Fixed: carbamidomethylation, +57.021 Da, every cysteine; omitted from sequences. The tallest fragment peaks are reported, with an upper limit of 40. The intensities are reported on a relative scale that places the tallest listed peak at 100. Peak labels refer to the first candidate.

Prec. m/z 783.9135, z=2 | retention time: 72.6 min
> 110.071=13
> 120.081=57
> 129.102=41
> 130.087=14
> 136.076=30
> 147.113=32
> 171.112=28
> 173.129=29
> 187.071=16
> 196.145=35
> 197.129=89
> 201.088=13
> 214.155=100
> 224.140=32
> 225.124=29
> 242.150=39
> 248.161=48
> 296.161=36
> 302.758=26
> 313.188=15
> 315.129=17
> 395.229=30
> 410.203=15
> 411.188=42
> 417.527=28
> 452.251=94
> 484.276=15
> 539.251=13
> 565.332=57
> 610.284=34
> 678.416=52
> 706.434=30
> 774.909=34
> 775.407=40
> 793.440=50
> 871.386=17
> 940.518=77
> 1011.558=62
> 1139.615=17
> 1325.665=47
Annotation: y(1) +K = 147.113, y(2) +T = 248.161, y(3) +F = 395.229, y(4) +G = 452.251, y(5) +L = 565.332, y(6) +I = 678.416, y(7) +D = 793.440, y(8) +F = 940.518, y(9) +A = 1011.558, y(10) +Q = 1139.615, y(12) +AD = 1325.665, b(2) +QL = 242.150, b(3) +A = 313.188, y(1)-H2O = 129.102, y(1)-NH3 = 130.087, b(2)-H2O = 224.140, b(2)-NH3 = 225.124, b(3)-NH3 = 296.161, b(4)-H2O = 410.203, b(4)-NH3 = 411.188, b(5)-NH3 = 539.251, b(6)-NH3 = 610.284, b(8)-H2O = 871.386, a(2) = 214.155, p-H2O++ = 774.909, p-NH3++ = 775.407, int. LG = 171.112, int. AD = 187.071, int. ADQ = 315.129, immonium F = 120.081
Proposed peptide: QLADQAFDILGFTK, near certain
PTMs: none; Monoisotopic mass: 1565.8090 Da; Precursor error: +2.2 ppm; Matched intensity: 79%; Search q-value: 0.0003; Specificity: one end was not made by the enzyme

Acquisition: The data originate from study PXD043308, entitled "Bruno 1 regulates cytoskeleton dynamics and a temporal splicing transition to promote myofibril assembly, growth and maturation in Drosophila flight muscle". The sample was sourced from Drosophila melanogaster. Sample conditions: material: flight muscle. Enzyme: trypsin. The spectra come from Q Exactive HF, and fragmentation was by HCD.